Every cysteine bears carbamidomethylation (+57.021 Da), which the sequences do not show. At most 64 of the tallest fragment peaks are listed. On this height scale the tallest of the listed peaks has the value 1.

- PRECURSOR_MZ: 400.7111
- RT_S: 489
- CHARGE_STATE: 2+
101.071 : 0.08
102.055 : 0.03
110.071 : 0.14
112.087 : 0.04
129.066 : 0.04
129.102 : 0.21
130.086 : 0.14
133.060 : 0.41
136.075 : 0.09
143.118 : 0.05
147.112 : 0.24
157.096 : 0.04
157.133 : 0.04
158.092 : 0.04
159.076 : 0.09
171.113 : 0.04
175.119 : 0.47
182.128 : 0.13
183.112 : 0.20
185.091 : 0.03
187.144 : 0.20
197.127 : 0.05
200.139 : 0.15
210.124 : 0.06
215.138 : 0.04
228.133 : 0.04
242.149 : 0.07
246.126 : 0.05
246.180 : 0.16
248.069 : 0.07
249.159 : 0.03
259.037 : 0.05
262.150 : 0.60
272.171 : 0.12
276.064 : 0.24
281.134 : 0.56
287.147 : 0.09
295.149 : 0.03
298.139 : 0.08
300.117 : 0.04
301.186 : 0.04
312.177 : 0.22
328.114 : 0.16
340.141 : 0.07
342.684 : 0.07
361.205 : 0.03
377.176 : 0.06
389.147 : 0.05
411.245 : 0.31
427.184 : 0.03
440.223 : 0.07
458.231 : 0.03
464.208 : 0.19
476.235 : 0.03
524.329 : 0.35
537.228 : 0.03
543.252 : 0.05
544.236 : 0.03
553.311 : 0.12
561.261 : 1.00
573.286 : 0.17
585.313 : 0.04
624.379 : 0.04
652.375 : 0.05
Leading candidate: QVPDDVK
Confidence in the match: moderate
Measured neutral mass: 799.408 Da
Identified fragments:
y1	147.112
y2	246.180
y3	361.205
y4	476.235
y5	573.286
y5++	287.147
b2	228.133
y1-H2O	129.102
y1-NH3	130.086
b2-H2O	210.124
b5-H2O	537.228
a1	101.071
a2	200.139

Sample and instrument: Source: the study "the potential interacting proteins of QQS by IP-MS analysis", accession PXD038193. Sample from Arabidopsis thaliana. Protease for the digest: trypsin. MS2 spectra: HCD, acquired on LTQ.